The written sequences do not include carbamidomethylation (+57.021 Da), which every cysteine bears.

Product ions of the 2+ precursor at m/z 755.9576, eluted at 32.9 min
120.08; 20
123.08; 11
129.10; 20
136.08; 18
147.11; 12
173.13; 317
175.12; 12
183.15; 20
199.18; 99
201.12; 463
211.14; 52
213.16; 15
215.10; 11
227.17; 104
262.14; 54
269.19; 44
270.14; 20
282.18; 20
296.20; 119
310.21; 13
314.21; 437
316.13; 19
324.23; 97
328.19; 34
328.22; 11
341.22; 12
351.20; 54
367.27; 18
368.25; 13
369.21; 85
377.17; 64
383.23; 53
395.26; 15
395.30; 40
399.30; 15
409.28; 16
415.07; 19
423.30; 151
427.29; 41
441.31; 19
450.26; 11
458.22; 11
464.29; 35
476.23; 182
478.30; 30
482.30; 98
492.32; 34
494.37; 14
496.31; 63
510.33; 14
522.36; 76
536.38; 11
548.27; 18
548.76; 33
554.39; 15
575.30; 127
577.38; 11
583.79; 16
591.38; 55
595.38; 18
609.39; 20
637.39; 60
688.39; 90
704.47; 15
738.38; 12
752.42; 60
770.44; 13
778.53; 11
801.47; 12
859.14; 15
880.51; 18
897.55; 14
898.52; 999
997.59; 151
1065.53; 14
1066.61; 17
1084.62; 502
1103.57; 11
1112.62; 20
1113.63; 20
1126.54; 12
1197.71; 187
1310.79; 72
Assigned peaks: 129.10 = y1-H2O, 147.11 = y1, 173.13 = a2, 183.15 = int PL-CO, 199.18 = int IL-CO, 201.12 = b2, 211.14 = int PL, 213.16 = int LV, 215.10 = int VD, 227.17 = int IL, 262.14 = y2, 296.20 = b3-H2O, 310.21 = int VPL, 314.21 = b3, 324.23 = int PLL, 377.17 = y3, 399.30 = a4, 409.28 = b4-H2O, 423.30 = int VPLL, 427.29 = b4, 458.22 = y4-H2O, 476.23 = y4, 496.31 = b5-H2O, 522.36 = int PLLVV, 575.30 = y5, 595.38 = b6-H2O, 637.39 = int PLLVVD, 688.39 = y6, 801.47 = y7, 880.51 = y8-H2O, 898.52 = y8, 997.59 = y9, 1066.61 = y10-H2O, 1084.62 = y10, 1197.71 = y11, 1310.79 = y12
ID: SILLSVPLLVVDN(deam)K, 99%
PTMs: deamidation on N13
Molecular formula: C70H123N15O21
Monoisotopic mass: 1509.9018 Da
Precursor error: -0.8 ppm
Share of listed intensity explained: 80%
Protein match: Coatomer subunit alpha (COPA, P53621)
Position in protein: 1031-1044
Organism: Homo sapiens
Measured neutral mass: 1509.901 Da
Residues whose order the peaks leave open: S1-I2

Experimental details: Taxon: Homo sapiens. Conditions of this sample: run type: fraction series; strain: HEK293; material: cells; fraction: 13. Proteolytic enzyme: trypsin. Fragmentation was done with HCD.